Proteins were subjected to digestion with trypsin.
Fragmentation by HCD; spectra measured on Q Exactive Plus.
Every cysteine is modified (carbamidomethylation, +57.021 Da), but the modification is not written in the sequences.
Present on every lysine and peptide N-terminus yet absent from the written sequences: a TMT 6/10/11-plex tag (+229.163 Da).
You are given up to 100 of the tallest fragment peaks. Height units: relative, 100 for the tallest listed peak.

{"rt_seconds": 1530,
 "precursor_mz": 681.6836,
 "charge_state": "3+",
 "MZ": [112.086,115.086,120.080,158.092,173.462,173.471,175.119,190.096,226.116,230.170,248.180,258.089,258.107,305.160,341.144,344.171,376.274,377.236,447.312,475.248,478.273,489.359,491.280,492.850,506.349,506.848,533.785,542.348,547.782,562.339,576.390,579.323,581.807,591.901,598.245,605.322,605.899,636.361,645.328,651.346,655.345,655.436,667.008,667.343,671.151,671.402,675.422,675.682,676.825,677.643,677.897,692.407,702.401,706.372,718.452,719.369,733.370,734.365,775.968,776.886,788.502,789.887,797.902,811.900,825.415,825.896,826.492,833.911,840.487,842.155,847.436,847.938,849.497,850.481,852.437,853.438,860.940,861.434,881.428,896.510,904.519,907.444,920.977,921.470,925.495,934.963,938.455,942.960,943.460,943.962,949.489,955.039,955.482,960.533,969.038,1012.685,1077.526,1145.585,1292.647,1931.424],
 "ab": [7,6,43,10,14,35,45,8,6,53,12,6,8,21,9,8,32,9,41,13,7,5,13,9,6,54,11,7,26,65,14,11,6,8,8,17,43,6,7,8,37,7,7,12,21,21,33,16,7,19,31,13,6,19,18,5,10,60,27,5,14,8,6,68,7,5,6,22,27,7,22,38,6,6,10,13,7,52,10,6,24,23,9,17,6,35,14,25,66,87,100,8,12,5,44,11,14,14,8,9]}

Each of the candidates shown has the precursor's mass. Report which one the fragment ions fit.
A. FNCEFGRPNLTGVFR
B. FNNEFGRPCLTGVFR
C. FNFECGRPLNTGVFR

B, FNNEFGRPCLTGVFR.

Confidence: almost certain
Ion assignments:
- y8, 949.489
- b12++, 811.900
- b4, 734.365
- cleaved tag, 230.170
- b13++, 861.434
- y1, 175.119
- Imm-F, 120.080
- y11++, 655.345
- b14++, 934.963
- b7++, 547.782
- y14++, 833.911
- y2-NH3, 305.160
- a4, 706.372
- b3, 605.322
- precursor-H2O+++, 675.682
- b7-NH3, 1077.526
- y10-NH3, 1145.585
- b6, 938.455
- y8++, 475.248
- b2, 491.280
- y6, 692.407
- a5, 853.438
- y5, 579.323
- y1-NH3, 158.092
- y7, 852.437
- b5, 881.428
- b1, 377.236
- y11-NH3, 1292.647
- y4, 478.273
- Imm-R-NH3, 112.086
- y10++, 581.807
- y13++, 776.886